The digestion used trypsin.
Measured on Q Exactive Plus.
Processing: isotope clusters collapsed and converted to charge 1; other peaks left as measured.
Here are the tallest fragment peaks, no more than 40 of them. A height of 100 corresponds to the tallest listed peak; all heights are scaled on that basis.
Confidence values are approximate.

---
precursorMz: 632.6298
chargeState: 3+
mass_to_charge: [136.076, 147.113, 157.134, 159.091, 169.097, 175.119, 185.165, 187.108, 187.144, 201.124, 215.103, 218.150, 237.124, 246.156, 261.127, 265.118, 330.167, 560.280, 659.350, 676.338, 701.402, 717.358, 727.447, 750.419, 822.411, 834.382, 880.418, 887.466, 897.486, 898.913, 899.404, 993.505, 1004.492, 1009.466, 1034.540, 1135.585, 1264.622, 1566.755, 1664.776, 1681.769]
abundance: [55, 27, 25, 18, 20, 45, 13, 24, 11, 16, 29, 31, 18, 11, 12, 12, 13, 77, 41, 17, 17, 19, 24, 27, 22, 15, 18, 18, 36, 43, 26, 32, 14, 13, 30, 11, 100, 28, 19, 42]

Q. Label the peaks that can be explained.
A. {"147.113": "y1", "218.150": "y2", "750.419": "y7", "897.486": "y8", "1034.540": "y9", "1135.585": "y10", "676.338": "y12++", "1566.755": "y14", "1681.769": "y15", "898.913": "y16++", "215.103": "b2", "201.124": "y2-NH3", "1664.776": "y15-NH3", "187.108": "a2", "899.404": "y16++ iso1"}

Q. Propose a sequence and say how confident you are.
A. VDDSQDTTHFGFQTVAK (confidence 0.99)

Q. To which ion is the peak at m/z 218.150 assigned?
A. Identity of m/z 218.150: y2 - the last 2 residues (AK), charge 1+.

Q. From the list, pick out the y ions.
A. y1, y2, y7, y8, y9, y10, y12, y14, y15 and y16.

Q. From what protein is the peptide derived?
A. Ubiquinone/menaquinone biosynthesis methyltransferase (ubiE_1, A0A377LSL5), residues 2 to 18 (shared; other genes: 1).

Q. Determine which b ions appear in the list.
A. b2.